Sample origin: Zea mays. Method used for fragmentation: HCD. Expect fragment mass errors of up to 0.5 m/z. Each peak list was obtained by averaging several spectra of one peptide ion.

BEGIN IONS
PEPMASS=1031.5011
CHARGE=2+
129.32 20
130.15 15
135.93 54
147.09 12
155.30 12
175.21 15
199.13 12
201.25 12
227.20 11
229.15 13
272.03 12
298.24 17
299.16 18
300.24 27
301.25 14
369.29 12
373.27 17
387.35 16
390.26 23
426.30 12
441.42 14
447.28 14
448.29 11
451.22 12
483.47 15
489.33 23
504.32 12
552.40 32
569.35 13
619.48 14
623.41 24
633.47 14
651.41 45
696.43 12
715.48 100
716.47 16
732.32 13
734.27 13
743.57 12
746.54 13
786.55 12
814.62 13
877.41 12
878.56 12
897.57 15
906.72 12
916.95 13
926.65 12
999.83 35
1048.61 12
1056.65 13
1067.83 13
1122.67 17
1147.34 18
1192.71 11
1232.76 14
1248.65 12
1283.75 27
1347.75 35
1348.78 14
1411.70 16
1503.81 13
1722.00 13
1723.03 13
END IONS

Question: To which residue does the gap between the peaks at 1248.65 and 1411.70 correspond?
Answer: A gap of 163.05 fits tyrosine (Y), residue mass 163.06.

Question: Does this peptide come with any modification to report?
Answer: Yes; oxidation on M10.

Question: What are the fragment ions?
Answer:
147.09,y1+ +K
390.26,y3+ +NE
489.33,y4+ +V
715.48,y6+ +PE
1248.65,y11+
1411.70,y12+ +Y
552.40,b5+
651.41,b6+ +V
814.62,b7+ +Y
1232.76,b11+
1347.75,b12+ +D
373.27,y3-NH3+
227.20,b2-H2O+
633.47,b6-H2O+
897.57,b8-H2O+
387.35,a4+
623.41,a6+
786.55,a7+
135.93,Y immonium
716.47,y6+ M+1
1348.78,b12+ M+1

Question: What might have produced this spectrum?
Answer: FPGLHVYTGM[Oxidation]IDPEVNEK
Estimated probability: 99%

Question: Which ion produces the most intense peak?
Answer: Ion: y6+. m/z: 715.48. Corresponds to the last 6 residues (PEVNEK), charge 1+.

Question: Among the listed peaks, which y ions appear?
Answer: y1, y3, y4, y6, y11 and y12.

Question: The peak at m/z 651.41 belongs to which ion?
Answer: m/z 651.41, ion b6+, the first 6 residues (FPGLHV), charge 1+.